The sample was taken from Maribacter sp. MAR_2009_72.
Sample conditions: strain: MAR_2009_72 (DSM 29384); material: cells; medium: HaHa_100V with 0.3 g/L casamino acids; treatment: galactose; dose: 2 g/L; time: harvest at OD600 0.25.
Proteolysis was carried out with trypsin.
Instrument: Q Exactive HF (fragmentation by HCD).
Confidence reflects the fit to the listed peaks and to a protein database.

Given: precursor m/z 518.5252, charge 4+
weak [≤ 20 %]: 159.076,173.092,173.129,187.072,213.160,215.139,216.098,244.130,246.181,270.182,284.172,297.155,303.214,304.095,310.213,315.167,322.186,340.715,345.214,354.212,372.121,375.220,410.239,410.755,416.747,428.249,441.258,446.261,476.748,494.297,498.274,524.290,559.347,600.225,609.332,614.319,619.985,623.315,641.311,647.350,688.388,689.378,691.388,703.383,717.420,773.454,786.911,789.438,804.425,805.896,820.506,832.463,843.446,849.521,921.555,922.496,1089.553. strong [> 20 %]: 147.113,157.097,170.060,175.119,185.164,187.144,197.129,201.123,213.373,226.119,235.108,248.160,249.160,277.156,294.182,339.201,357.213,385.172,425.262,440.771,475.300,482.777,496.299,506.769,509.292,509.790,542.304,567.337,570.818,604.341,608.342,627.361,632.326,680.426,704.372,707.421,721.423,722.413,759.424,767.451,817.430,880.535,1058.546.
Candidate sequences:
1. IGSQILTHYPEDIETARK (strong)
Mods: none; Chemical formula: C91H147N25O30; Backbone bonds with an ion: 8 of 17; Observed mass: 2070.072 Da; Order not shown by the fragments: I1-Q4, L6-Y9, P10-D12, T15-A16
Ion assignments:
y1 147.113
y2 303.214
y4 475.300
b9-18(2+) 498.274
y5 604.341
y6 717.420
y13(2+) 786.911
y14(2+) 843.446
y9 1058.546